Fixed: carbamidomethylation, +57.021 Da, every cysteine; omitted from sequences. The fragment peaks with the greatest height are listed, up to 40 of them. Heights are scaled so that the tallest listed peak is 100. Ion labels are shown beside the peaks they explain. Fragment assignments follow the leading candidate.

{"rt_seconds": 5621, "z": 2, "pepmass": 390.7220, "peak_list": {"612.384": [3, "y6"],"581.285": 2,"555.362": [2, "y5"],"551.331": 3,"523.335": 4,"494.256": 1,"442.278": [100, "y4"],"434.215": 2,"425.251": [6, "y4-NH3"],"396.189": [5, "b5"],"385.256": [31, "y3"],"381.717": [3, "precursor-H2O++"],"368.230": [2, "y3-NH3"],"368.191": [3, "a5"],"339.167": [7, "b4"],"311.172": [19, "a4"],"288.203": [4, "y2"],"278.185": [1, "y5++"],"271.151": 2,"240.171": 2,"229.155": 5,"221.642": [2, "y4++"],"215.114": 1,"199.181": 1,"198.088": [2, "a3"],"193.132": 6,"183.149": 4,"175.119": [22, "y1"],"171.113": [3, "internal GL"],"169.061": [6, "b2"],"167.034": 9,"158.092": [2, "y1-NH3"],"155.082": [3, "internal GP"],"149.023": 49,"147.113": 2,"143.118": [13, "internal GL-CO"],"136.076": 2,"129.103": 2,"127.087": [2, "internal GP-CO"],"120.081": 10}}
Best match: [Gln->pyro-Glu]-QGGLGPIR (prob. 99%)
Chemical formula: C34H57N11O10
Theoretical neutral mass: 779.4290 Da
Intensity explained: 69%
Bonds covered: 6 of 7
Protein: Peroxiredoxin-4 (PRDX4, Q13162)
Location: 166-173
Protein's organism: Homo sapiens
Measured neutral mass: 779.429 Da
Order not shown by the fragments: Q1-G2

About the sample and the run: Organism: Homo sapiens. Experimental condition: method: Q Exactive, LC-MS/MS. Proteolysis: trypsin. Acquired with HCD fragmentation.